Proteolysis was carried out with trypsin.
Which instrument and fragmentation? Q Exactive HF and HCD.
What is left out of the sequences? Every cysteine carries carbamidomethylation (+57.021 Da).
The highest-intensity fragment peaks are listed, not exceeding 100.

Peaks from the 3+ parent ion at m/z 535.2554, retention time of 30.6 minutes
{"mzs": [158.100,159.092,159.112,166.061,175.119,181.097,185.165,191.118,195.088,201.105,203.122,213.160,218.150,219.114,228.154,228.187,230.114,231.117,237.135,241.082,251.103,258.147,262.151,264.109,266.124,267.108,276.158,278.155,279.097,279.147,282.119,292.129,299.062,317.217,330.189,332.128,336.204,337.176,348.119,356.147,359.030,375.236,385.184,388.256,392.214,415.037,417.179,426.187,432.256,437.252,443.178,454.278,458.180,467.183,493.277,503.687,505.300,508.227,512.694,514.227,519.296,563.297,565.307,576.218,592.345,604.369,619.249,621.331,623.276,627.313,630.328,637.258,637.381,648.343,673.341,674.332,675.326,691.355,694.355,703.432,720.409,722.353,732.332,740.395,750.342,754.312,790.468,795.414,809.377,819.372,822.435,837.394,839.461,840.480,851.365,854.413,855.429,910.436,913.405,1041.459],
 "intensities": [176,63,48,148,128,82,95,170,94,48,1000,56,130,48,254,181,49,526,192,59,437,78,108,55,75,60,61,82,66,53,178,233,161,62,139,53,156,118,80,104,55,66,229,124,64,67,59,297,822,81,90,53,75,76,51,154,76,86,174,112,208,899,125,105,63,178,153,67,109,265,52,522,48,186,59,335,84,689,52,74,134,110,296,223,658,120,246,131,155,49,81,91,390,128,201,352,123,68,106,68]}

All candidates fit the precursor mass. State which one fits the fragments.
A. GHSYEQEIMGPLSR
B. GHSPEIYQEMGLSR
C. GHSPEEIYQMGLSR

C, sequence GHSPEEIYQMGLSR. For the b and y ions, the match counts are 5 for A, 8 for B and 13 for C.

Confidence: high, 99%
Ion assignments:
* 563.297 = y5+
* 432.256 = y4+
* 691.355 = y6+
* 750.342 = b7+
* 637.258 = b6+
* 854.413 = y7+
* 674.332 = y6-NH3+
* 732.332 = b7-H2O+
* 282.119 = b3+
* 619.249 = b6-H2O+
* 175.119 = y1+
* 337.176 = y6-H2O++
* 262.151 = y2+
* 913.405 = b8+
* 356.147 = int. PEE
* 195.088 = b2+
* 837.394 = y7-NH3+
* 443.178 = int. SPEE
* 258.147 = int. GLS
* 1041.459 = b9+
* 375.236 = y3+
* 673.341 = y6-H2O+
* 264.109 = b3-H2O+